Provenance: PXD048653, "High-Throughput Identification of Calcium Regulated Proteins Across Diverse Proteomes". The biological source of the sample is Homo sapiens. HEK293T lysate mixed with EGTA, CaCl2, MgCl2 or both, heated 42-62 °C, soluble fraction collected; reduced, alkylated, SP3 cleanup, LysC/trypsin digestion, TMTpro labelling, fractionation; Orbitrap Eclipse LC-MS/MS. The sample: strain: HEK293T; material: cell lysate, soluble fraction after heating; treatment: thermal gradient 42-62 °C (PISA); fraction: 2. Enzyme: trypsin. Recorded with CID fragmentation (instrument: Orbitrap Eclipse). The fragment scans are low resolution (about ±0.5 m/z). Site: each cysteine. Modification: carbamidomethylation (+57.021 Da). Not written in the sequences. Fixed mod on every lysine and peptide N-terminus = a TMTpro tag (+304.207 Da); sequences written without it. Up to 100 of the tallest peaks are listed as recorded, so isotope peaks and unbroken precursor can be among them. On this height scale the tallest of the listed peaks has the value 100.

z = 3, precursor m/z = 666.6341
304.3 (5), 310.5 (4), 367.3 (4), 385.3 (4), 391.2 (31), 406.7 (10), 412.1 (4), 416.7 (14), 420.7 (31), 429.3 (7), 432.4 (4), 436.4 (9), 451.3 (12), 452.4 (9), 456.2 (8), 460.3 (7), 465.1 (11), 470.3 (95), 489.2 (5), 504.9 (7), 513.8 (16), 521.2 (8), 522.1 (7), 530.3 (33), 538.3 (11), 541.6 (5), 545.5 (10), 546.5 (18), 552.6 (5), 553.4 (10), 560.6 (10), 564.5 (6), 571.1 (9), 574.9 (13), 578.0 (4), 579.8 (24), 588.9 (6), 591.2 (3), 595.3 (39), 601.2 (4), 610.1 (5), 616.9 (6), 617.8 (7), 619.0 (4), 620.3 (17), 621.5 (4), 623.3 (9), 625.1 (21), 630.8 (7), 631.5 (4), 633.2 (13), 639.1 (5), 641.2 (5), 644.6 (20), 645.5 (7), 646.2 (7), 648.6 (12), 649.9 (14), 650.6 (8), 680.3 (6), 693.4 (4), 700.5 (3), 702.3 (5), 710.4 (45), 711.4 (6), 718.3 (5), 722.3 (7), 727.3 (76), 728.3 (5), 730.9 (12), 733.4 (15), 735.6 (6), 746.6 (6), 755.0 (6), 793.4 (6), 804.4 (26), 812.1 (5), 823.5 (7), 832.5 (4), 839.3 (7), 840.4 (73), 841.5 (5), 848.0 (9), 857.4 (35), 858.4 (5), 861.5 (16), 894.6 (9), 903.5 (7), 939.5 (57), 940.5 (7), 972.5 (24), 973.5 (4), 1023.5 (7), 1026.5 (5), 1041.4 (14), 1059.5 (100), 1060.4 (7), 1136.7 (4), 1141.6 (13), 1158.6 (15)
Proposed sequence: M(+15.99)CDLVSDFDGFSER
How sure: very strong, 99%
Modifications: oxidation on M1 | Formula: C78[13C]7H129N19[15N]2O30S2 | Monoisotopic mass: 1996.8831 Da | Mass error: -1.3 ppm | Share of listed intensity explained: 58% | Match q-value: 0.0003 | Source protein: Adenylosuccinate synthetase isozyme 2 (ADSS2, P30520) | Protein positions: 181-194 | Species: Homo sapiens | Precursor neutral mass: 1996.880 Da | Order not shown by the fragments: M1-D3, E13-R14
Peak annotations: 304.3 y2 | 391.2 y3 | 429.3 y7 2+ | 470.3 b5 2+ | 530.3 y9 2+ | 538.3 y4 | 579.8 y10 2+ | 595.3 y5 | 702.3 b9 2+ | 710.4 y6 | 711.4 y6 isotope | 727.3 b3 | 728.3 b3 isotope | 730.9 b10 2+ | 804.4 b11 2+ | 840.4 b4 | 841.5 b4 isotope | 848.0 b12 2+ | 857.4 y7 | 858.4 y7 isotope | 939.5 b5 | 940.5 b5 isotope | 972.5 y8 | 973.5 y8 isotope | 1026.5 b6 | 1041.4 y9-H2O | 1059.5 y9 | 1060.4 y9 isotope | 1141.6 b7 | 1158.6 y10